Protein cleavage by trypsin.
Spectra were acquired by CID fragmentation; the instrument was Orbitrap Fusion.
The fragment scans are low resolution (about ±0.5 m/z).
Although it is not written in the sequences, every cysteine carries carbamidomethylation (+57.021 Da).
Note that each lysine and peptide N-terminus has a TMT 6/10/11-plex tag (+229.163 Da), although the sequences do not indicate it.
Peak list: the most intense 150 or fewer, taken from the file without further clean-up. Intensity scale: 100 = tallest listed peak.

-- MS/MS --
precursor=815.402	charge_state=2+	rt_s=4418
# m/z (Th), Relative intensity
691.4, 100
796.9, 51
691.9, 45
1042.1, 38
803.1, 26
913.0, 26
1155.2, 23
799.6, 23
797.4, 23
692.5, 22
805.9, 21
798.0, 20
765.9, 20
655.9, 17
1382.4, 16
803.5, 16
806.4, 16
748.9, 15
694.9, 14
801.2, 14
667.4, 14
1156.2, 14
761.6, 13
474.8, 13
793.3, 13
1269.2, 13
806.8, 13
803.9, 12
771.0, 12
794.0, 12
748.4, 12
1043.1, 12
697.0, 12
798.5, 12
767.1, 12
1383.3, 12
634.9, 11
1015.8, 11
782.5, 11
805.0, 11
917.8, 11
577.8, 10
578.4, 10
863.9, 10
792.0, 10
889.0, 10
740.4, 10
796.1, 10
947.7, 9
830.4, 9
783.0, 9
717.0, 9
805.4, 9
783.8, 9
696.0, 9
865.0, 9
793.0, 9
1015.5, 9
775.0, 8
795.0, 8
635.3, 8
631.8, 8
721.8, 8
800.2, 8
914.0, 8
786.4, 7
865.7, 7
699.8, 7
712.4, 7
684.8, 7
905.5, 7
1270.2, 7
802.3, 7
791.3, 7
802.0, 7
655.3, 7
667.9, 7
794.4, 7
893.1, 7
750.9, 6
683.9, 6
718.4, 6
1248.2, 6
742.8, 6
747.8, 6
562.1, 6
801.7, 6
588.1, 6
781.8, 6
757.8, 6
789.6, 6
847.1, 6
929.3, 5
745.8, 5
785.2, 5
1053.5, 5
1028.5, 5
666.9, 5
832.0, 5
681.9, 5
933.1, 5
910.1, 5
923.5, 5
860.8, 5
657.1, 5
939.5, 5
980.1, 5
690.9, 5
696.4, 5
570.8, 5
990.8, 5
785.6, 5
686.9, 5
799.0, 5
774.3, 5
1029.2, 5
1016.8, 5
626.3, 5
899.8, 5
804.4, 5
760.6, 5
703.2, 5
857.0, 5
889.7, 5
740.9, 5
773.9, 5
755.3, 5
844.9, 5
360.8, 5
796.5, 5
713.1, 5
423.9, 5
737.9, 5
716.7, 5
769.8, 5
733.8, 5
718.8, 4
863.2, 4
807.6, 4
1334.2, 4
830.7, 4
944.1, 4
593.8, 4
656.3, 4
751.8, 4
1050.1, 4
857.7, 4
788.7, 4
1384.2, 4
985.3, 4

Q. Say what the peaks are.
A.
360.8	y3+
474.8	y4+
588.1	y5+
717.0	y6+
593.8	b3+
694.9	b4+
765.9	b5+
913.0	b6+
1042.1	b7+
1155.2	b8+
1269.2	b9+
1382.4	b10+
748.9	b5-NH3+
767.1	b5+ M+1
914.0	b6+ M+1
1043.1	b7+ M+1
1156.2	b8+ M+1
1270.2	b9+ M+1
1383.3	b10+ M+1

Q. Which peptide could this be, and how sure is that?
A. SYNTAFELNIND
Est. probability: 99%

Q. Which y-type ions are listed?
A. y3, y4, y5 and y6.